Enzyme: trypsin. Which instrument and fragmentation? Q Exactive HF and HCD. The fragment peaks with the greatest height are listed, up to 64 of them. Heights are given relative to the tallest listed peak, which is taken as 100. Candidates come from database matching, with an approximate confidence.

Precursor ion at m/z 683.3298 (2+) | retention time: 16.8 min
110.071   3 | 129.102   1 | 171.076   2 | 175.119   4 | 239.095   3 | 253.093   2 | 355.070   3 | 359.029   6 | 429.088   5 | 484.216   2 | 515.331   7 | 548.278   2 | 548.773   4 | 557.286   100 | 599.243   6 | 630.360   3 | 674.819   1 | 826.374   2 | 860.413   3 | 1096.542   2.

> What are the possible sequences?
HDPRDDDLNLR
Reliability: 0.99
Alternative assignments: -

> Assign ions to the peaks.
110.071 [imm H], 175.119 [y1], 253.093 [b2], 484.216 [internal DPRD], 515.331 [y4], 548.278 [y9-H2O++], 548.773 [y9-NH3++], 557.286 [y9++], 599.243 [internal PRDDD], 630.360 [y5], 674.819 [prec-NH3++], 860.413 [y7], 1096.542 [y9-NH3]

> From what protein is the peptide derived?
Collagen alpha-2(VI) chain (COL6A2, P12110), residues 735 to 745.

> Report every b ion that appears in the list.
b2.